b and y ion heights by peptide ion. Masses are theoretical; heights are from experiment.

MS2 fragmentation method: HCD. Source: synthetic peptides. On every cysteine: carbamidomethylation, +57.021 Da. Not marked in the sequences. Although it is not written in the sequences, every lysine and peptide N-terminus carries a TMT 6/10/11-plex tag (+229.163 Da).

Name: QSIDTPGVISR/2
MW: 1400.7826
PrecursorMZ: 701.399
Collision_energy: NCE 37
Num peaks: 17
175.119 46 y1
262.151 6 y2
358.229 29 b1
375.235 4 y3
445.261 18 b2
531.325 8 y5
558.345 12 b3
628.378 24 y6
673.372 82 b4
729.425 100 y7
774.419 32 b5
844.452 11 y8
928.494 38 b7
957.536 7 y9
1027.562 20 b8
1044.568 29 y10
1140.646 5 b9

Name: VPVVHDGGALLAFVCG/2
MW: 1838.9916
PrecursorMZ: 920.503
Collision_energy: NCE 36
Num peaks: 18
236.070 16 y2
329.239 11 b1
335.138 2 y3
495.782 35 b8^2+
525.360 4 b3
531.301 100 b9^2+
587.843 60 b10^2+
624.428 11 b4
644.385 25 b11^2+
679.903 19 b12^2+
753.438 2 b13^2+
761.487 4 b5
876.514 4 b6
990.557 2 b8
1061.594 5 b9
1174.678 2 b10
1287.762 2 b11
1358.799 3 b12

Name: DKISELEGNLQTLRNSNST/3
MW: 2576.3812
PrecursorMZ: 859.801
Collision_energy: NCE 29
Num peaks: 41
120.066 5 y1
207.098 10 y2
321.140 2 y3
345.197 23 b1
351.731 15 b2^2+
408.173 1 y4
408.273 19 b3^2+
451.789 20 b4^2+
516.310 91 b5^2+
522.215 2 y5
567.299 1 y10^2+
572.853 60 b6^2+
637.374 100 b7^2+
665.885 39 b8^2+
678.317 15 y6
702.455 2 b2
722.906 97 b9^2+
779.448 53 b10^2+
815.539 2 b3
843.477 38 b11^2+
892.448 29 y8
894.001 12 b12^2+
902.571 2 b4
950.543 7 b13^2+
1020.507 30 y9
1028.594 5 b14^2+
1031.614 4 b5
1085.615 3 b15^2+
1117.103 9 y18^2+
1129.131 4 b16^2+
1133.591 12 y10
1144.698 4 b6
1186.153 9 b17^2+
1247.634 6 y11
1273.740 4 b7
1304.655 20 y12
1330.762 2 b8
1433.698 11 y13
1444.805 3 b9
1546.782 4 y14
1762.857 2 y16

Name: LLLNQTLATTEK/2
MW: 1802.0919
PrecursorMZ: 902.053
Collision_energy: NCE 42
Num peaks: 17
343.254 100 b1
376.276 33 y1
456.338 63 b2
505.318 11 y2
569.422 20 b3
606.366 10 y3
683.465 13 b4
707.414 11 y4
778.451 9 y5
811.524 8 b5
891.535 4 y6
912.572 6 b6
992.583 3 y7
1025.656 3 b7
1096.693 2 b8
1120.641 1 y8
1234.684 2 y9

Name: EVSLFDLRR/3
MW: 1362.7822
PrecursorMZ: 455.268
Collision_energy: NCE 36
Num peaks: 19
166.114 1 y2^2+
175.119 35 y1
222.656 100 y3^2+
280.169 3 y4^2+
331.220 6 y2
353.703 3 y5^2+
359.213 18 b1
410.245 2 y6^2+
444.304 4 y3
453.761 3 y7^2+
458.281 18 b2
503.296 7 y8^2+
545.313 37 b3
559.331 3 y4
595.343 3 b8^2+
658.397 15 b4
706.399 2 y5
805.466 3 b5
920.493 22 b6

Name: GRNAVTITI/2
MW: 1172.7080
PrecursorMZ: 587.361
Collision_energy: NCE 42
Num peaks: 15
132.102 20 y1
233.150 50 y2
287.192 2 b1
314.690 29 b4^2+
364.224 30 b5^2+
414.748 100 b6^2+
443.293 6 b2
471.290 26 b7^2+
521.814 13 b8^2+
557.336 4 b3
628.373 10 b4
727.441 11 b5
828.489 28 b6
941.573 4 b7
1042.621 1 b8

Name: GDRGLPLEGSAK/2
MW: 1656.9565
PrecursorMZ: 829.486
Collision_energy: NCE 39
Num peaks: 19
287.192 17 b1
376.276 100 y1
402.219 76 b2
447.313 23 y2
534.345 11 y3
558.320 40 b3
591.366 53 y4
615.341 24 b4
628.880 28 y10^2+
686.393 19 y11^2+
720.409 21 y5
728.425 13 b5
833.493 10 y6
930.546 65 y7
938.562 22 b7
1067.605 49 b8
1100.651 27 y9
1124.626 9 b9
1282.695 12 b11

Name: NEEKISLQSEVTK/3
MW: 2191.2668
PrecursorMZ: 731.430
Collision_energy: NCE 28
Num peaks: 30
344.213 20 b1
376.276 61 y1
473.256 20 b2
477.323 80 y2
480.282 37 b4^2+
536.824 49 b5^2+
576.392 51 y3
580.340 98 b6^2+
602.298 27 b3
636.882 55 b7^2+
700.911 100 b8^2+
705.434 31 y4
744.427 35 b9^2+
792.466 80 y5
795.995 24 y10^2+
808.948 76 b10^2+
858.483 37 b11^2+
860.516 22 y11^2+
909.006 14 b12^2+
920.525 39 y6
925.038 10 y12^2+
959.556 14 b4
1033.609 25 y7
1072.640 8 b5
1120.641 43 y8
1159.672 8 b6
1233.725 12 y9
1272.756 6 b7
1400.815 10 b8
1616.890 4 b10

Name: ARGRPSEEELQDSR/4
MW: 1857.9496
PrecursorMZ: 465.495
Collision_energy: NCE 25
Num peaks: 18
175.119 2 y1
262.151 64 y2
309.664 1 y5^2+
328.524 3 b7^3+
371.539 5 b8^3+
377.178 6 y3
414.553 16 b9^3+
452.247 10 b10^3+
494.934 8 b11^3+
505.237 8 y4
533.276 100 b12^3+
556.804 1 b8^2+
562.287 1 b13^3+
618.321 3 y5
621.325 10 b9^2+
677.867 5 b10^2+
741.897 1 b11^2+
747.363 1 y6

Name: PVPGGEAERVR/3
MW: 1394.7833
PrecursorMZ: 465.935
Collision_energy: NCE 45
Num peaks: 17
175.119 100 y1
215.648 3 y3^2+
274.187 7 y2
315.688 6 y5^2+
327.223 3 b1
426.291 34 b2
430.288 3 y3
485.757 19 y9^2+
559.331 3 y4
561.809 2 b9^2+
580.366 2 b4
630.368 3 y5
637.387 5 b5
766.430 4 b6
816.432 17 y7
873.454 3 y8
970.506 8 y9

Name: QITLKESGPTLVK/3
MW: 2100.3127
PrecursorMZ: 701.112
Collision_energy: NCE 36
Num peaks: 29
358.229 73 b1
376.276 100 y1
393.768 4 y5^2+
471.313 35 b2
475.344 44 y2
521.855 30 b5^2+
572.361 42 b3
586.376 54 b6^2+
588.428 22 y3
629.892 43 b7^2+
658.403 56 b8^2+
685.445 19 b4
689.476 9 y4
706.929 4 b9^2+
708.945 20 y9^2+
757.453 44 b10^2+
765.487 21 y10^2+
786.529 42 y5
813.995 42 b11^2+
816.011 60 y11^2+
843.550 45 y6
863.529 49 b12^2+
872.553 73 y12^2+
930.582 48 y7
1059.625 31 y8
1171.745 10 b6
1258.777 5 b7
1315.799 6 b8
1416.883 4 y9

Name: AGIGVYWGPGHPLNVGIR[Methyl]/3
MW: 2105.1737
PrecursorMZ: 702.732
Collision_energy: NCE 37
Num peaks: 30
189.135 17 y1
301.207 7 b1
302.219 1 y2
358.229 6 b2
359.240 5 y3
391.748 4 y7^2+
458.309 3 y4
460.277 5 y8^2+
471.313 11 b3
528.334 29 b4
537.314 9 y10^2+
565.825 7 y11^2+
572.352 9 y5
627.403 51 b5
658.865 3 y12^2+
662.854 6 b11^2+
685.436 9 y6
782.488 100 y7
790.466 46 b6
824.943 2 b14^2+
902.988 1 b16^2+
903.494 1 y17^2+
919.547 6 y8
959.530 1 b17^2+
976.569 17 y9
1033.567 16 b8
1073.621 8 y10
1130.643 13 y11
1187.641 8 b10
1316.722 3 y12